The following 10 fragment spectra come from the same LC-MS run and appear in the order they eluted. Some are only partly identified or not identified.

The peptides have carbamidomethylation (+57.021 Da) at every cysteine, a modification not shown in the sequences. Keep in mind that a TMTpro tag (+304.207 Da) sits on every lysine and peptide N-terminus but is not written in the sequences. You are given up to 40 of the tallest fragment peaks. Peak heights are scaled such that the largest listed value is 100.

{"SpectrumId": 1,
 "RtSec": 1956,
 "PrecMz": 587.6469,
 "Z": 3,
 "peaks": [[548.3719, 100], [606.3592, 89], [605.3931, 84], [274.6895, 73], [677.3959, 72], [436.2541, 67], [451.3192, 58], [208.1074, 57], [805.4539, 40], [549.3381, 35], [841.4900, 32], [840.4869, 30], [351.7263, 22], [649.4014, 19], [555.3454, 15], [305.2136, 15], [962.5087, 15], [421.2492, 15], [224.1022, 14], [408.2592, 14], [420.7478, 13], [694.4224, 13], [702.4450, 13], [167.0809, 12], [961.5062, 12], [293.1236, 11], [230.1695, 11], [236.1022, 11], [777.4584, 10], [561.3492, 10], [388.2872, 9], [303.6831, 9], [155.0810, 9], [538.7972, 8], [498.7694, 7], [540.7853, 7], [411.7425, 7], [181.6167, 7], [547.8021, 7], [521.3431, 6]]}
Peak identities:
548.3719	y2
606.3592	b3
605.3931	y3
274.6895	y2(2+)
677.3959	b4
436.2541	b1
451.3192	y1
805.4539	b5
549.3381	b2
351.7263	y4(2+)
649.4014	a4
305.2136	intact tag
408.2592	a1
702.4450	y4
961.5062	b7-98
777.4584	a5
155.0810	internal PG
521.3431	a2
Top candidate: MIGAQSS(+79.97)PGPK
Probability correct: 80%
Other possibilities: MIGAQS(+79.97)SPGPK (prob. 20%)
Protein's organism: Homo sapiens

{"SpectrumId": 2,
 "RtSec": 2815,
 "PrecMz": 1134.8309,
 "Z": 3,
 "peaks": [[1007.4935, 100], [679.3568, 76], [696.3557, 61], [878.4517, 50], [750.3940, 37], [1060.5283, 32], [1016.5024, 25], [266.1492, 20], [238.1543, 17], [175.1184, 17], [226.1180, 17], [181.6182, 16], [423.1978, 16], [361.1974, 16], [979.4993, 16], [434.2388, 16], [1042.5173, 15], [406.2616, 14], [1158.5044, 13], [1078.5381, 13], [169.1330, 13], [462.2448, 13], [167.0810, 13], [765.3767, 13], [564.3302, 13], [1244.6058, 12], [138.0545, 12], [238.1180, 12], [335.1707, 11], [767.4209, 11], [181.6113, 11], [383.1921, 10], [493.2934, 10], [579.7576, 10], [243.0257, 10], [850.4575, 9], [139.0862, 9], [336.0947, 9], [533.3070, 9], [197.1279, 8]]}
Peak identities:
1007.4935	b7
679.3568	b4
696.3557	y5
878.4517	b6
750.3940	b5
1060.5283	y9-98
175.1184	y1
226.1180	internal PQ
361.1974	y2
979.4993	a7
406.2616	b1
1158.5044	y9
169.1330	internal PV-28
462.2448	y3
765.3767	y6-98
564.3302	b3
1244.6058	b10-98
383.1921	y6-98(2+)
493.2934	b2
579.7576	y9(2+)
850.4575	a6
336.0947	internal PAS(+79.97)
197.1279	internal PV
Top candidate: TSADAQEPAS(+79.97)PVVSPQQS(+79.97)PPTS(+79.97)PHTWR
Probability correct: 65%
Other possibilities: TSADAQEPAS(+79.97)PVVS(+79.97)PQQSPPTS(+79.97)PHTWR (prob. 20%); TSADAQEPASPVVS(+79.97)PQQS(+79.97)PPTS(+79.97)PHTWR (prob. 15%)
Protein's organism: Homo sapiens

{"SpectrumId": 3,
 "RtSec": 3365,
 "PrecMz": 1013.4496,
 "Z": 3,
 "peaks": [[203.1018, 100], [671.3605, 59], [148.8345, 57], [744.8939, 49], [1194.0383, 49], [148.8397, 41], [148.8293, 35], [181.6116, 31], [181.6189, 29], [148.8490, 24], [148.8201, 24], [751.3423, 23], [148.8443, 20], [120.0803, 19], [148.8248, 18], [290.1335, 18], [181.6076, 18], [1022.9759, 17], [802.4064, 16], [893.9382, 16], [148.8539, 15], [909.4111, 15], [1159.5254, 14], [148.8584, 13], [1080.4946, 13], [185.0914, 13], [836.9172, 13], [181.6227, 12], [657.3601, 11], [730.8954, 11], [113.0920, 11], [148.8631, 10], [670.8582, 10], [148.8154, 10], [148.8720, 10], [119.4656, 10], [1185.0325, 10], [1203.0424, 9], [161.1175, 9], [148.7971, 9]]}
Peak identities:
203.1018	y2
671.3605	b7(2+)
744.8939	b8(2+)
751.3423	b4
120.0803	immonium F
290.1335	y3
1022.9759	b13-98(2+)
802.4064	b9(2+)
893.9382	b11-98(2+)
909.4111	b6
1159.5254	b16-98(2+)
1080.4946	b14-98(2+)
185.0914	y2-18
836.9172	b10-98(2+)
1203.0424	b17-98(2+)
Top candidate: SEDDSAKFDS(+79.97)NEEDSASVFSPS
Probability correct: 99%
Other possibilities: none
Formula: C112[13C]14H191N26[15N]4O54P | Theoretical neutral mass: 3037.3211 Da | Protein's organism: Homo sapiens

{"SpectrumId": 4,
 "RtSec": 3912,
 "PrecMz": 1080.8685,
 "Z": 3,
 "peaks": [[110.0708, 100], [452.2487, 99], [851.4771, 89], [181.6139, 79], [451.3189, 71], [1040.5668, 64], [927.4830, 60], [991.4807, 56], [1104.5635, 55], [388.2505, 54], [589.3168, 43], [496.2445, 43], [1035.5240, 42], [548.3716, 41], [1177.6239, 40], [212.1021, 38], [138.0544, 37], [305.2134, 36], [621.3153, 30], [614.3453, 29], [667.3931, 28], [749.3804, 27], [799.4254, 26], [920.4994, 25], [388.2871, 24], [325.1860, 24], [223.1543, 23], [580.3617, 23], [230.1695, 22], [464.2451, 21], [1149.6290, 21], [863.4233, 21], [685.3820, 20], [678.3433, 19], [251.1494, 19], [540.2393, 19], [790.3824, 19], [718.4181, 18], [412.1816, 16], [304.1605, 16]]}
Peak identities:
110.0708	immonium H
452.2487	b1
851.4771	y5
451.3189	y1
1040.5668	b7-64
927.4830	b6-64
991.4807	b6
1104.5635	b7
1035.5240	y7-98
1177.6239	b8-64
212.1021	internal PN
305.2134	intact tag
621.3153	b8(2+)
614.3453	b3-64
667.3931	y3
749.3804	b4
799.4254	b5-64
920.4994	y6-98
325.1860	internal LPN
223.1543	internal LH-28
580.3617	y2
863.4233	b5
685.3820	b4-64
678.3433	b3
251.1494	internal LH
540.2393	internal PEANQ
412.1816	internal PEAN
Top candidate: M(+15.99)PEANQLHLPNLNSQVDS(+79.97)PSSEK via the M+1 peak
Probability correct: 98%
Other possibilities: none
Formula: C122[13C]14H222N33[15N]4O49PS | Theoretical neutral mass: 3238.5827 Da | Protein's organism: Homo sapiens

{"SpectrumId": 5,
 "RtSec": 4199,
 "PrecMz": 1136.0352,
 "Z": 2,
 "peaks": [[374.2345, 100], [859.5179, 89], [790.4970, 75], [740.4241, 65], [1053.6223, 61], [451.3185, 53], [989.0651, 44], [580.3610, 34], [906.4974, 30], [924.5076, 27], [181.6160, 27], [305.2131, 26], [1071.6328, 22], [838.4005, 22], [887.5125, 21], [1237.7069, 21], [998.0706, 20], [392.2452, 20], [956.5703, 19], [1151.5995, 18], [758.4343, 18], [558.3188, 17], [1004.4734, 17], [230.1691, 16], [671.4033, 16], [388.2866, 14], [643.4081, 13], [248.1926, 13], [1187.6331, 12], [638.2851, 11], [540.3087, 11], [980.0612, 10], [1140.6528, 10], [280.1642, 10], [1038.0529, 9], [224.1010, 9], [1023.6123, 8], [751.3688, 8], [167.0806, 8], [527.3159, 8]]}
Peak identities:
859.5179	y5-98
790.4970	y4
1053.6223	y7-98
451.3185	y1
580.3610	y2
305.2131	intact tag
838.4005	b5-98
1237.7069	y9-98
956.5703	y6-98
1151.5995	y7
558.3188	b3-98
671.4033	b4-98
638.2851	b3-18
1140.6528	y8-98
751.3688	b4-18
527.3159	y7-98(2+)
Top candidate: S(+79.97)PSLS(+79.97)PSPPS(+79.97)PLEK
Probability correct: 85%
Other possibilities: S(+79.97)PSLSPS(+79.97)PPS(+79.97)PLEK (prob. 5%); SPS(+79.97)LS(+79.97)PSPPS(+79.97)PLEK (prob. 5%)
Formula: C79[13C]14H156N17[15N]4O37P3 | Theoretical neutral mass: 2270.0535 Da | Protein's organism: Homo sapiens

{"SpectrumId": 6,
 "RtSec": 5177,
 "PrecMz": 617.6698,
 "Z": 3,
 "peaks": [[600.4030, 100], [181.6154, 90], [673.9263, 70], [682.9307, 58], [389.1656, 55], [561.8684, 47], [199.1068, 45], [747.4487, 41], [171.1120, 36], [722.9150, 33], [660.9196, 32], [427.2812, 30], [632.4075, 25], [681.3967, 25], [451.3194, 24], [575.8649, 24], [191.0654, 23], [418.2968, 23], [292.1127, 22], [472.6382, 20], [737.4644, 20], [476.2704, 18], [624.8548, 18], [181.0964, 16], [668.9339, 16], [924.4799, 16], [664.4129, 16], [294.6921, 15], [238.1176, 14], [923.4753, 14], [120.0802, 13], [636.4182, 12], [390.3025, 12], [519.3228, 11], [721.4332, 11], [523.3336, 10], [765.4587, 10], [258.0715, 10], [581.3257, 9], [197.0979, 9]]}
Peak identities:
600.4030	b3-98
682.9307	b10-98(2+)
389.1656	y4
199.1068	internal TP
171.1120	internal TP-28
722.9150	b10-18(2+)
427.2812	b5-98(2+)
632.4075	b9-98(2+)
681.3967	b9(2+)
575.8649	b8-98(2+)
191.0654	y2
418.2968	b1
292.1127	y3
476.2704	b5(2+)
624.8548	b8(2+)
181.0964	internal TP-18
664.4129	internal PRPSLL
390.3025	a1
519.3228	b7-98(2+)
Top candidate: LLS(+79.97)PRPSLLTPTGD
Probability correct: 99%
Other possibilities: none
Formula: C73[13C]7H137N18[15N]2O27P | Theoretical neutral mass: 1849.9875 Da | Protein's organism: Homo sapiens

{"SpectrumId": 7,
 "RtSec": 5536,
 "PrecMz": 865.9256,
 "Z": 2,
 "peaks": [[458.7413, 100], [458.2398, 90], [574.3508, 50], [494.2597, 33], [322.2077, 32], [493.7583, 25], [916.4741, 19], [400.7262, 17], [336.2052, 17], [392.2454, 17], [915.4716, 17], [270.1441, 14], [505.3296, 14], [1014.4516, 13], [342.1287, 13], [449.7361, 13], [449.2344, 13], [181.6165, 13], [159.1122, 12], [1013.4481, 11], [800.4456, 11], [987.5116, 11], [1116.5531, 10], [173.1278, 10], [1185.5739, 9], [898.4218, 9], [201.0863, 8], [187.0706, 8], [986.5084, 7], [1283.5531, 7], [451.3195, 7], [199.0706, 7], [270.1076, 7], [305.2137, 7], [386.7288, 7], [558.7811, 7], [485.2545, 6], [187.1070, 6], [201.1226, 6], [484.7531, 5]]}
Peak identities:
574.3508	b3-98
392.2454	b1
915.4716	b6-98
505.3296	b2
1014.4516	b6 13C
1013.4481	b6
800.4456	b5-98
898.4218	b5
986.5084	b7-98
305.2137	intact tag
Top candidate: SLS(+79.97)PEDAESLSVL
Probability correct: 99%
Other possibilities: none
Formula: C65[13C]7H121N14[15N]2O30P | Theoretical neutral mass: 1729.8348 Da | Protein's organism: Homo sapiens

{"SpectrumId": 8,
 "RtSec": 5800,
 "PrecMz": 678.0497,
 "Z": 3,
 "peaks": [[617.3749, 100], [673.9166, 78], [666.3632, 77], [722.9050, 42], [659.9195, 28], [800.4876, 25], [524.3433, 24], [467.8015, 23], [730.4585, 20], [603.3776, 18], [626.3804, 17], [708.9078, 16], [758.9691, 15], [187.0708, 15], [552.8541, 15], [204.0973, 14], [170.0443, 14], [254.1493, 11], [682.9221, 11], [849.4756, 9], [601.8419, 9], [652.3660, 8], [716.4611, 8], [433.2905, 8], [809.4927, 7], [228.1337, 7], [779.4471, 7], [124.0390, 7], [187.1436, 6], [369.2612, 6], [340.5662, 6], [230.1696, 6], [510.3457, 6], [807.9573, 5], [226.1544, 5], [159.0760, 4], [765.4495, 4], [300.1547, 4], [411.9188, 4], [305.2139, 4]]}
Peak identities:
617.3749	b6-98(2+)
673.9166	b7-98(2+)
666.3632	b6(2+)
722.9050	b7(2+)
524.3433	b4-98(2+)
467.8015	b3-98(2+)
730.4585	b8-98(2+)
758.9691	b9-98(2+)
187.0708	y2-17
552.8541	b5-98(2+)
204.0973	y2
849.4756	b10-18(2+)
601.8419	b5(2+)
433.2905	b2(2+)
809.4927	b10-98(2+)
228.1337	internal LN
779.4471	b8(2+)
369.2612	b1(2+)
807.9573	b9(2+)
159.0760	internal GT
300.1547	y3-17
305.2139	intact tag
Top candidate: KQS(+79.97)LGELIGTLNA
Probability correct: 99%
Other possibilities: none
Formula: C74[13C]14H153N18[15N]4O29P | Theoretical neutral mass: 2031.1263 Da | Protein's organism: Homo sapiens

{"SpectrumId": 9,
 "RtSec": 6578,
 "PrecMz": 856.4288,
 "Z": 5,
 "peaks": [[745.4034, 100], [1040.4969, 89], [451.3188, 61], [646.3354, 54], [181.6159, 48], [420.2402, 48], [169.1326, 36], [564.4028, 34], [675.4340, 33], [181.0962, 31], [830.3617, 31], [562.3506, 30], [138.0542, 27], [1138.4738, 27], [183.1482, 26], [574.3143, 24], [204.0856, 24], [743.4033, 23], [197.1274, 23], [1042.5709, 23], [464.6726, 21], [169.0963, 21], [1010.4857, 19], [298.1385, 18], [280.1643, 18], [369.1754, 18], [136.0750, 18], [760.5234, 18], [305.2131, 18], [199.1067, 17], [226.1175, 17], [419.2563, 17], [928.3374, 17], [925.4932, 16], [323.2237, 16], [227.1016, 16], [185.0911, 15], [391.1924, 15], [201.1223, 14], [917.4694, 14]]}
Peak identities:
745.4034	b4
1040.4969	y10-98
646.3354	b3
420.2402	b1
830.3617	y8-98
1138.4738	y10
1042.5709	b7
464.6726	y8(2+)
298.1385	internal PAE
369.1754	internal PAEA
305.2131	intact tag
928.3374	y8
925.4932	b6-18
391.1924	y3
Top candidate: DPEVPTVPAEAPAPSPVPLTTPASAEEAIPLPASS(+79.97)DSER via the M+1 peak
Probability correct: 30%
Other possibilities: DPEVPTVPAEAPAPSPVPLTTPASAEEAIPLPAS(+79.97)SDSER via the M+1 peak (prob. 25%); another sequence or form (prob. 45%)

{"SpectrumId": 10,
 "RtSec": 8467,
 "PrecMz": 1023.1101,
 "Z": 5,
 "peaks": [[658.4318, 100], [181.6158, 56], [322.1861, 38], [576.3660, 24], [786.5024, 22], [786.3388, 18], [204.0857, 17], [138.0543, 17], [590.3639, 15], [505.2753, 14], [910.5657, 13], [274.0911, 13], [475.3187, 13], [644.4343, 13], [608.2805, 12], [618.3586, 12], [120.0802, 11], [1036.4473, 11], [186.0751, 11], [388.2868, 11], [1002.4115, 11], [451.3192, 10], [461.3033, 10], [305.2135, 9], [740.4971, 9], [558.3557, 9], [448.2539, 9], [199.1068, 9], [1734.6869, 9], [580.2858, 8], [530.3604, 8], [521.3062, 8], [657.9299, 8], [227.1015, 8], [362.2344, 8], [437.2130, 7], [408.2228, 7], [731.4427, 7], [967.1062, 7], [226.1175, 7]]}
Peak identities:
658.4318	b7(2+)
322.1861	y2
576.3660	b3
786.5024	b5
786.3388	y6
505.2753	internal PPPGVG
910.5657	b13(2+)
475.3187	b2
608.2805	internal PPEHF
120.0802	immonium F
1002.4115	y8
305.2135	intact tag
740.4971	internal PLPK
558.3557	b3-18
448.2539	internal PPPGV
199.1068	internal TP
530.3604	internal PK
521.3062	internal PPGVGL
227.1015	internal PE
362.2344	b1
437.2130	y3
408.2228	internal PPGVG
967.1062	b14(2+)
Top candidate: GITPLPKPPPGVGLLPT(+79.97)PPEHFPFSDPEDDFQTDFSDDFR via the M+1 peak
Probability correct: 50%
Other possibilities: GITPLPKPPPGVGLLPTPPEHFPFS(+79.97)DPEDDFQTDFSDDFR via the M+1 peak (prob. 35%); another sequence or form (prob. 15%)
Protein's organism: Homo sapiens

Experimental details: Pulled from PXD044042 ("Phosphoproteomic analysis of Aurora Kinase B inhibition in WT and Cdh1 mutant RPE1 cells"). The biological material was derived from Homo sapiens. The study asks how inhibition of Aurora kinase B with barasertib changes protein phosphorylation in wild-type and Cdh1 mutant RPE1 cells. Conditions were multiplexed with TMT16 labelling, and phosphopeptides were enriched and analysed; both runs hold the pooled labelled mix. Proteins were digested with trypsin. These are HCD spectra acquired on Orbitrap Eclipse.